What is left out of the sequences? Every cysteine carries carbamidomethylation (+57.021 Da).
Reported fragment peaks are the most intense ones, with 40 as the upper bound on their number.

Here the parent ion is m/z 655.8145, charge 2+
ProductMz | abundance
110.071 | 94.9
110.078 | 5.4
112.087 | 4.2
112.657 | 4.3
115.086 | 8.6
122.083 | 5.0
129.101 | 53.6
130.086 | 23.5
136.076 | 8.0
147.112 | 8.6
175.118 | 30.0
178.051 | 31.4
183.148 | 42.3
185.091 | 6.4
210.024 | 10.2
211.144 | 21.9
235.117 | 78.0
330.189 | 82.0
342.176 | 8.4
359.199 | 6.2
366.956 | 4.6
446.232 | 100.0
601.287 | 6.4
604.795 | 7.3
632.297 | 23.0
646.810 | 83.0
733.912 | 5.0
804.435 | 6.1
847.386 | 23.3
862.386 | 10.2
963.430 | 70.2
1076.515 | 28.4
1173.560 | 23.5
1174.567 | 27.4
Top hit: HPLTTEADSPSR
Est. probability: 99%
Mods: none
Intensity explained: 80%
From protein: ATP synthase gamma chain (atpG, Q9K4D4)
Protein positions: 65-76
Fragment assignments: 110.071 -> immonium H, 112.087 -> immonium R-NH3, 175.118 -> y1, 183.148 -> int. PL-CO, 185.091 -> int. SP, 211.144 -> int. PL, 235.117 -> b2, 330.189 -> b3-H2O, 342.176 -> y3-NH3, 359.199 -> y3, 446.232 -> y4, 632.297 -> y6, 646.810 -> prec-H2O++, 847.386 -> b8-H2O, 862.386 -> y8, 963.430 -> y9, 1076.515 -> y10, 1173.560 -> y11, 1174.567 -> y11 isotope

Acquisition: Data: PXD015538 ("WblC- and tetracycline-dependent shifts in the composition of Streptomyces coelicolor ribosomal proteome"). The sample is from Streptomyces coelicolor A3(2). Experimental condition: strain: A3(2); material: 70S ribosome fraction; genotype: wild type; treatment: untreated. Digestion enzyme: trypsin. How were the spectra acquired? On Q Exactive, using HCD.